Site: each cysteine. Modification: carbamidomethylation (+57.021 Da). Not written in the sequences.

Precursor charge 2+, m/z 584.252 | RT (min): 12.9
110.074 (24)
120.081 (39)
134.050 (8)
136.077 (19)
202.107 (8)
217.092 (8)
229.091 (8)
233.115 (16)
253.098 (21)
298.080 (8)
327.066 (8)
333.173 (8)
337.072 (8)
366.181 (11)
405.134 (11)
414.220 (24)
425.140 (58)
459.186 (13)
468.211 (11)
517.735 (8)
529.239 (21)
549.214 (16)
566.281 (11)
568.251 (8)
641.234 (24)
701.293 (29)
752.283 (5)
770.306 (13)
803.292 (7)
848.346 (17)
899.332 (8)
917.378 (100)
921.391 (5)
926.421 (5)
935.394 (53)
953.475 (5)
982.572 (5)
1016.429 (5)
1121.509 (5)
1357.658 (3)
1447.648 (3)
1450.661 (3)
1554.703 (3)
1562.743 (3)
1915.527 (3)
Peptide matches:
1. YLHDGDFSVD (confident, 99%)
Modified residues: none | Chemical formula: C52H70N12O19 | Bonds covered: 5 of 9 | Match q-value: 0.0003 | Peptide ends: one end was not made by the enzyme
Fragment matches: [(110.074, "Imm-H"), (120.081, "Imm-F"), (136.077, "Imm-Y"), (233.115, "y2"), (366.181, "internal-LHD"), (414.220, "b3"), (425.140, "internal-HDGD"), (517.735, "b9 2+"), (529.239, "b4"), (568.251, "b5-H2O"), (701.293, "b6"), (917.378, "b8-H2O"), (935.394, "b8")]

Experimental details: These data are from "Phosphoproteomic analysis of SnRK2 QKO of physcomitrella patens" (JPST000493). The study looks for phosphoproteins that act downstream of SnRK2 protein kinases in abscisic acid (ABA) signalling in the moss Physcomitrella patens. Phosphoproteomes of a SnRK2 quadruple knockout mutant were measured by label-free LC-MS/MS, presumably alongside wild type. Experimental condition: organism: Physcomitrella patens. Proteins were digested with trypsin. Spectrometer: TripleTOF 5600.